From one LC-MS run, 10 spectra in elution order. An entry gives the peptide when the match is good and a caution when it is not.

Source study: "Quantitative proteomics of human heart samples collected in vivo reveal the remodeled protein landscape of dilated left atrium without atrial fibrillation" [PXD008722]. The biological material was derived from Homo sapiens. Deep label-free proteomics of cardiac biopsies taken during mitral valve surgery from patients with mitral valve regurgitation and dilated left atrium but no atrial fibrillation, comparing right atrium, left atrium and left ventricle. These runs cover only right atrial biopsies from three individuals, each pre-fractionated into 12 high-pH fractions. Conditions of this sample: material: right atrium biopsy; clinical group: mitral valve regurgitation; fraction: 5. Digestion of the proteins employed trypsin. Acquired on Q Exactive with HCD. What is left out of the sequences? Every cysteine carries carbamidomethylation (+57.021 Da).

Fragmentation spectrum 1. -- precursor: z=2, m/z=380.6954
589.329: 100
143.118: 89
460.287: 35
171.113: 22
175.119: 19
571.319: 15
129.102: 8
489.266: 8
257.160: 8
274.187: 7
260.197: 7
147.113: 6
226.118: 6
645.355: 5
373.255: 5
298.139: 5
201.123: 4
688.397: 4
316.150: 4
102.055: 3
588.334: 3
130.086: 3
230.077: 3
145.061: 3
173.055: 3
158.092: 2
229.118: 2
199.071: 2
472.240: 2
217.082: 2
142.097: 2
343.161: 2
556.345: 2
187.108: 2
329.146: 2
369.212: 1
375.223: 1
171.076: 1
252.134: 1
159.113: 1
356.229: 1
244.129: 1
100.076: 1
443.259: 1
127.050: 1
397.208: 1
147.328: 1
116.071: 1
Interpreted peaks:
147.11  y1 +K
260.20  y2 +I
375.22  y3 +D
489.27  y4 +N
588.33  y5 +V
645.36  y6 +G
173.06  b2 +N(deam)G
129.10  y1-18
130.09  y1-17
472.24  y4-17
145.06  a2
244.13  a3
Candidate: N(deam)GVNDIK
Confidence: 0.90

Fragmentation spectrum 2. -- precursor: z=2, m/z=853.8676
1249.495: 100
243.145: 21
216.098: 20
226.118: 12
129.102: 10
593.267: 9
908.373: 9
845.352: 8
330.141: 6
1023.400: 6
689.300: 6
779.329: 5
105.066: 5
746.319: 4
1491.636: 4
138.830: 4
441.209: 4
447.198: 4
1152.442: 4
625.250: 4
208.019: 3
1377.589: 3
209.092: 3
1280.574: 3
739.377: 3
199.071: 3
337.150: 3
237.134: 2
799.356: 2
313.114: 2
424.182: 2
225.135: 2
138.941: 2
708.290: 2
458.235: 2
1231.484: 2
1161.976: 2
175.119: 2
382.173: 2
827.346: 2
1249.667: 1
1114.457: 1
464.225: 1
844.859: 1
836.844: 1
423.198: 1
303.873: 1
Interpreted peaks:
175.12  y1 +R
464.23  y3 +W(diox)A
593.27  y4 +E
708.29  y5 +D
779.33  y6 +A
908.37  y7 +E
1023.40  y8 +D
1152.44  y9 +E
1249.50  y10 +P
625.25  y10^2
1377.59  y11 +K
689.30  y11^2
1491.64  y12 +N
746.32  y12^2
216.10  b2 +SQ
330.14  b3 +N
458.24  b4 +K
799.36  b7 +PED
1114.46  b10 +EAD
447.20  y3-17
1231.48  y10-18
199.07  b2-17
313.11  b3-17
441.21  b4-17
844.86  p-18^2
845.35  p-17^2
243.15  int(NK)
Candidate: SQNKPEDEADEW(diox)AR
Confidence: 0.90

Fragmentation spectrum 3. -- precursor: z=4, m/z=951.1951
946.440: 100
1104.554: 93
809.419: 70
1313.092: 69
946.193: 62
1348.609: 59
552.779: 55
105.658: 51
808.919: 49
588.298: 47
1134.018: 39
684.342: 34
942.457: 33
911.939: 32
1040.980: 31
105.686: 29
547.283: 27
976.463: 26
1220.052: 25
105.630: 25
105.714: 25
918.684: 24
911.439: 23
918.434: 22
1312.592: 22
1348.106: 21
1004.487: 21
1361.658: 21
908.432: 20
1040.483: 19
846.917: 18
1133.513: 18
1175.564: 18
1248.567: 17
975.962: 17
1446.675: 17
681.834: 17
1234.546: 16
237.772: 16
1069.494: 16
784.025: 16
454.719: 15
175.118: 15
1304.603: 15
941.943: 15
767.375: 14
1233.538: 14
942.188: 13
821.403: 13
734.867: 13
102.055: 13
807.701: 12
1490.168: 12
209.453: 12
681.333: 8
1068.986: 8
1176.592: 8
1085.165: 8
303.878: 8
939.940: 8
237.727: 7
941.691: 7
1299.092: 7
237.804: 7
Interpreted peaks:
175.12  y1 +R
547.28  y5
684.34  y6 +H
821.40  y7 +H
908.43  y8 +S
454.72  y8^2
1104.55  y10 +PV
552.78  y10^2
588.30  y11^2 +A
1361.66  y13 +GE
681.33  y13^2
767.38  y15^2 +TA
846.92  b15^2
911.44  b16^2 +E
975.96  b17^2 +E
1040.48  b18^2 +E
1068.99  b19^2 +G
1133.51  b20^2 +E
1312.59  b24^2
1348.11  b25^2 +A
102.06  a1
946.19  p-17^4
681.83  y13^2 13C
911.94  b16^2 13C
946.44  p-17^4 13C
976.46  b17^2 13C
1040.98  b18^2 13C
1069.49  b19^2 13C
1134.02  b20^2 13C
1313.09  b24^2 13C
1348.61  b25^2 13C
Candidate: ERQIAERPAEETGPQEEEGETAGEAPVSHHAATER picked at isotope +3
Confidence: 0.90

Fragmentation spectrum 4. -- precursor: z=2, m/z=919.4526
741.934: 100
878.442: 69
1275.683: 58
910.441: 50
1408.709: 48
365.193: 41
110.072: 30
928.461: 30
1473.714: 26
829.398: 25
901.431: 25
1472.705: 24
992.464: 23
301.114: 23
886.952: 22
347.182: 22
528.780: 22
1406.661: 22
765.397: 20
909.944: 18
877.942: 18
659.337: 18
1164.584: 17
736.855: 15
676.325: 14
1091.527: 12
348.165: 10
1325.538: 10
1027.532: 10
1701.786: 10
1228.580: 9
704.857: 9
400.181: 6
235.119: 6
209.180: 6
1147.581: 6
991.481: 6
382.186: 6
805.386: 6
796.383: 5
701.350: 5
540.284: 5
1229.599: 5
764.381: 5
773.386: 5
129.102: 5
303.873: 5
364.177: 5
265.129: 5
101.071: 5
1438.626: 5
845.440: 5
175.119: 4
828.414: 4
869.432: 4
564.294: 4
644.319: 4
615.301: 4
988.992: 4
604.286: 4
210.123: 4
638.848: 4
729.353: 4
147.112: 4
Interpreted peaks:
175.12  y1 +R
604.29  y5
829.40  y7 +PQ
992.46  y8 +Y
1091.53  y9 +V
1228.58  y10 +H
1472.71  y12 +PF
736.86  y12^2
805.39  y13^2 +H
365.19  b3 +QVH
845.44  b7
540.28  y5-64
765.40  y7-64
928.46  y8-64
1027.53  y9-64
1164.58  y10-64
1408.71  y12-64
704.86  y12-64^2
773.39  y13-64^2
210.12  b2-18
347.18  b3-18
348.17  b3-17
729.35  b6-17
828.41  b7-17
991.48  b8-17
101.07  a1
886.95  p-64^2
909.94  p-18^2
910.44  p-17^2
382.19  int(HPF)
644.32  int(PFHVY)
110.07  H immonium
1473.71  y12 13C
Candidate: QVHPFHVYPQPGM(ox)QR picked at isotope +1
Confidence: 0.75
Next best: QVHPFHVYPQP(ox)GMQR picked at isotope +1 (prob. 0.20)

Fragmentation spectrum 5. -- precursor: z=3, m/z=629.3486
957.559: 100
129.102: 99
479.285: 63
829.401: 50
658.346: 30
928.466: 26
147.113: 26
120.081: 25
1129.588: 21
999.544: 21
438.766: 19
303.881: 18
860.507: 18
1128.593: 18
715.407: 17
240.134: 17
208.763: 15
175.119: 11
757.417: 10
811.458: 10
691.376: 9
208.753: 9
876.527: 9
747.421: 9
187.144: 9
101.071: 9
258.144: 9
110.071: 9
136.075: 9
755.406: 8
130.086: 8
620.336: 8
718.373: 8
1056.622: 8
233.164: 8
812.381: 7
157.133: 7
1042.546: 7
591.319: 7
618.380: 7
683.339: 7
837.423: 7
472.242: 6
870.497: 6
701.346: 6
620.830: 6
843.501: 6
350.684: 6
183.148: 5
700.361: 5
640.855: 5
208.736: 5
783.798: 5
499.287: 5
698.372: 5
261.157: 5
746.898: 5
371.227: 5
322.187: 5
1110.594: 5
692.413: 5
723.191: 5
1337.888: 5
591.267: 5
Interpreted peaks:
147.11  y1 +K
618.38  y5
747.42  y6 +E
860.51  y7 +L
957.56  y8 +P
479.29  y8^2
1056.62  y9 +V
258.14  b2 +KE
371.23  b3 +I
499.29  b4 +Q
701.35  b6 +DS
829.40  b7 +Q
928.47  b8 +V
698.37  b12^2
129.10  y1-18
130.09  y1-17
240.13  b2-18
683.34  b6-18
812.38  b7-17
101.07  Q immonium
Candidate: KEIQDSQVPLEKETLK picked at isotope +1
Confidence: 0.99

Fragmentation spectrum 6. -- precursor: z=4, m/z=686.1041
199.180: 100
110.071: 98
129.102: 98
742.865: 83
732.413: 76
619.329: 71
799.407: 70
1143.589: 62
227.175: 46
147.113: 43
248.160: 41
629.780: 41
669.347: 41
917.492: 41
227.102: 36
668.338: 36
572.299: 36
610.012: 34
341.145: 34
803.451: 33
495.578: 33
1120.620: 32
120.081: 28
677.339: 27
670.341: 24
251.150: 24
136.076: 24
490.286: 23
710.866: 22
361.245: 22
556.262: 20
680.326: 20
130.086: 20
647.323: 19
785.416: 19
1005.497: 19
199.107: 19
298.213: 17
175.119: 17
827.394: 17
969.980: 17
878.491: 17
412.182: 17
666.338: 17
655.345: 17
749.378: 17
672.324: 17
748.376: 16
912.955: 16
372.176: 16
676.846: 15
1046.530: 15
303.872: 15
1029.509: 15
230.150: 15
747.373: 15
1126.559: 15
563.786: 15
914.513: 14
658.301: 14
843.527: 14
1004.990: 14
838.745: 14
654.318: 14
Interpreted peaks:
147.11  y1 +K
248.16  y2 +T
361.25  y3 +I
490.29  y4 +E
619.33  y5 +E
732.41  y6 +L
803.45  y7 +A
917.49  y8 +N
1046.53  y9 +E
1143.59  y10 +P
572.30  y10^2
838.75  y22^3
227.18  b2 +LL
298.21  b3 +A
666.34  b6 +AHC
878.49  b8 +IV
669.35  b12^2
742.87  b13^2 +M(ox)
495.58  b13^3
799.41  b14^2 +I
1004.99  b18^2
129.10  y1-18
130.09  y1-17
230.15  y2-18
1029.51  y9-17
1126.56  y10-17
563.79  y10-17^2
199.18  a2
199.11  int(PE-28)
227.10  int(PE)
341.15  int(PEN)
372.18  int(LEE)
412.18  int(PENA)
110.07  H immonium
1005.50  b18^2 13C
Candidate: LLAAHCIVGHQHM(ox)IPENALEEITK picked at isotope +1
Confidence: 0.95

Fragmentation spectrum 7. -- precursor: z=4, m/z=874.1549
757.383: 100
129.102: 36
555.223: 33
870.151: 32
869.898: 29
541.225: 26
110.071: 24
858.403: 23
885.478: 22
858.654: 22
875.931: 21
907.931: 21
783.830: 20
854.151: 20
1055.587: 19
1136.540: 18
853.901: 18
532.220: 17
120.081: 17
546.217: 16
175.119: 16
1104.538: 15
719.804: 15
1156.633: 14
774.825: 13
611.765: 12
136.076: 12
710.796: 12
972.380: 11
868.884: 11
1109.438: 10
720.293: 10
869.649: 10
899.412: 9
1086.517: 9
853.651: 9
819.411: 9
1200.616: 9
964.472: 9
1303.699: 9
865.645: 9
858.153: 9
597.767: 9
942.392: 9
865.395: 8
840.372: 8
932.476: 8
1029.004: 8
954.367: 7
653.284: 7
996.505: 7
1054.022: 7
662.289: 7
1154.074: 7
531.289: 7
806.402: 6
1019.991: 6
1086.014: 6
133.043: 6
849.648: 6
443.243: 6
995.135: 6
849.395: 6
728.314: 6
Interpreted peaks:
175.12  y1 +R
531.29  y4 +QVE
757.38  y6 +PE
885.48  y7 +K
443.24  y7^2
1055.59  y9 +GL
1156.63  y10 +T
1303.70  y11 +F
907.93  y15^2
964.47  y16^2 +I
1086.01  y18^2 +DQ
1136.54  y19^2 +T
972.38  b8
1109.44  b9 +H
555.22  b9^2
611.77  b10^2 +I
662.29  b11^2 +T
719.80  b12^2 +D
783.83  b13^2 +Q
840.37  b14^2 +I
868.88  b15^2 +G
875.93  y15-64^2
899.41  y15-17^2
932.48  y16-64^2
1019.99  y17-17^2
1054.02  y18-64^2
1104.54  y19-64^2
954.37  b8-18
546.22  b9-18^2
653.28  b11-18^2
710.80  b12-18^2
774.83  b13-18^2
858.15  p-64^4
869.65  p-18^4
869.90  p-17^4
110.07  H immonium
120.08  F immonium
133.04  C(cam) immonium
858.40  p-64^4 13C
858.65  p-64^4 13C2
870.15  p-17^4 13C
1086.52  y18^2 13C
Candidate: EGSTHNW(diox)QHITDQIGM(ox)FCFTGLKPEQVER
Confidence: 0.80

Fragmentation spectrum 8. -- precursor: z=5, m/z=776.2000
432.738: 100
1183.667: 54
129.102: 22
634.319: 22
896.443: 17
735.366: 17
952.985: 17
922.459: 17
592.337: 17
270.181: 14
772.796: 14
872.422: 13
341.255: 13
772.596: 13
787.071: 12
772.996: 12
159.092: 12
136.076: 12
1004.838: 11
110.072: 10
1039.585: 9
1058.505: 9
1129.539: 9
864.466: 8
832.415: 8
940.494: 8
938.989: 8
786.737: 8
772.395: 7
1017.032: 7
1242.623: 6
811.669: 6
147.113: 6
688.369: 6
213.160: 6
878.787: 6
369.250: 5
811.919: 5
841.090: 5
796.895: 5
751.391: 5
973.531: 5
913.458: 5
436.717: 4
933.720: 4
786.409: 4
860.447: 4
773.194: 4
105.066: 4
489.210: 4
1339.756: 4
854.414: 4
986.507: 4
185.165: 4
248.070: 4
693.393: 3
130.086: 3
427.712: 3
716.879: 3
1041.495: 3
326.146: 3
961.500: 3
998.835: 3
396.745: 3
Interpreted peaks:
147.11  y1 +K
634.32  y5
735.37  y6 +T
872.42  y7 +H
436.72  y7^2
1058.51  y8 +W
1129.54  y9 +A
1242.62  y10 +L
922.46  y15^2
986.51  y16^2 +K
1004.84  y26^3
864.47  b7
432.74  b7^2
688.37  b12^2
716.88  b13^2 +G
796.90  b14^2 +C
832.42  b15^2 +A
896.44  b16^2 +Q
952.99  b17^2 +L
1017.03  b18^2 +K
786.74  b21^3 +PNN
841.09  b22^3 +Y
878.79  b23^3 +L
129.10  y1-18
130.09  y1-17
854.41  y7-18
427.71  y7-18^2
913.46  y15-18^2
772.40  p-18^5
772.60  p-17^5
326.15  int(PNN)
489.21  int(PNNY)
110.07  H immonium
136.08  Y immonium
159.09  W immonium
772.80  p-17^5 13C
773.00  p-17^5 13C2
773.19  p-17^5 13C3
787.07  b21^3 13C
Candidate: LPERRPDPATIEGCAQLKPNNYLLAWHTPFNEK picked at isotope +1
Confidence: 0.99

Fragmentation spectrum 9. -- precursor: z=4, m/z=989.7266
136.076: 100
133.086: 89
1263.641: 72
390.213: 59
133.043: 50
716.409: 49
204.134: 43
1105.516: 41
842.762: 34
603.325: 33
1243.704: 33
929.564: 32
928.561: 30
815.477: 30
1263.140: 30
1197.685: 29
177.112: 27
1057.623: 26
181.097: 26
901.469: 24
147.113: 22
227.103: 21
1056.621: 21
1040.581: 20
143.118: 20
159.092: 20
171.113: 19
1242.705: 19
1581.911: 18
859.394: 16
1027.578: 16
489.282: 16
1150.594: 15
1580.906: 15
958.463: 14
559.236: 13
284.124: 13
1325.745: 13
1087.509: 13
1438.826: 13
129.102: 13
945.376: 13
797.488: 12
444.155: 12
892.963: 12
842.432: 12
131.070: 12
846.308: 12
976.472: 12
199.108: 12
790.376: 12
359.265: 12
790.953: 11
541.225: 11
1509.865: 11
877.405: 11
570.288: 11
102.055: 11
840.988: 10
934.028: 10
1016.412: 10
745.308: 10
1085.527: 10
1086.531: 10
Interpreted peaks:
147.11  y1 +K
359.27  y3 +LV
797.49  y7
1027.58  y9 +TE
1197.69  y11 +GL
1325.75  y12 +Q
1438.83  y13 +L
1509.87  y14 +A
1580.91  y15 +A
790.95  y15^2
1263.14  y23^2
842.43  y23^3
570.29  b7
790.38  b9 +GY
877.41  b10 +S
976.47  b11 +V
1105.52  b12 +E
859.39  b10-18
958.46  b11-18
1087.51  b12-18
129.10  a2
284.12  int(PEG)
444.16  int(CPEG)
102.06  E immonium
133.04  C(cam) immonium
136.08  Y immonium
159.09  W immonium
842.76  y23^3 13C
1263.64  y23^2 13C
1581.91  y15 13C
Candidate: VGAGGLDGYSVEYCPEGCSEWVAALQGLTEHTSILVK picked at isotope +3
Confidence: 0.90

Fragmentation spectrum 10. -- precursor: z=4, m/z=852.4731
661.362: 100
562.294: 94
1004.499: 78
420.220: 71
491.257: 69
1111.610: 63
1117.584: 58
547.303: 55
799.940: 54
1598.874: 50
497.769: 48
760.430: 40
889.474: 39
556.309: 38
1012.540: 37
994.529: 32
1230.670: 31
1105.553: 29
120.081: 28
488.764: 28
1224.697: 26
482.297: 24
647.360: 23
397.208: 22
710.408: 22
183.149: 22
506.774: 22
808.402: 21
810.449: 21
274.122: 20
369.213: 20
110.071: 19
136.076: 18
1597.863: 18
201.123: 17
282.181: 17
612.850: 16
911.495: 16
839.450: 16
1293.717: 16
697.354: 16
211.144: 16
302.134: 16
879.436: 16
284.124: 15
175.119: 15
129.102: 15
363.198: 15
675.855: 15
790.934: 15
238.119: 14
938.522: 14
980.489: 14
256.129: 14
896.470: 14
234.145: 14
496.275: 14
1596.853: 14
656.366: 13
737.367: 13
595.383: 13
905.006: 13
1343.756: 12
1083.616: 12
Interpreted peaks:
175.12  y1 +R
363.20  y3 +ST
420.22  y4 +G
491.26  y5 +A
562.29  y6 +A
661.36  y7 +V
760.43  y8 +V
889.47  y9 +E
1004.50  y10 +D
1117.58  y11 +L
1230.67  y12 +L
1343.76  y13 +L
1598.87  y16 +PGT
799.94  y16^2
905.01  y18^2 +PL
810.45  b7
911.50  b8 +T
1012.54  b9 +T
506.77  b9^2
1111.61  b10 +V
556.31  b10^2
1224.70  b11 +I
612.85  b11^2
656.37  b12^2 +S
1596.85  b15 +VDA
790.93  y16-18^2
994.53  b9-18
497.77  b9-18^2
547.30  b10-18^2
1293.72  b12-18
647.36  b12-18^2
1083.62  a10
183.15  int(LP-28)
201.12  int(TV)
211.14  int(LP)
238.12  int(PGT-18)
256.13  int(PGT)
282.18  int(APL)
284.12  int(DAP)
302.13  int(SVD)
369.21  int(LPGT)
397.21  int(DAPL)
482.30  int(PGTLL)
595.38  int(PGTLLL)
1597.86  b15 13C
Candidate: SQRLPDLTTVISVDAPLPGTLLLDEVVAAGSTR picked at isotope +2
Confidence: 0.99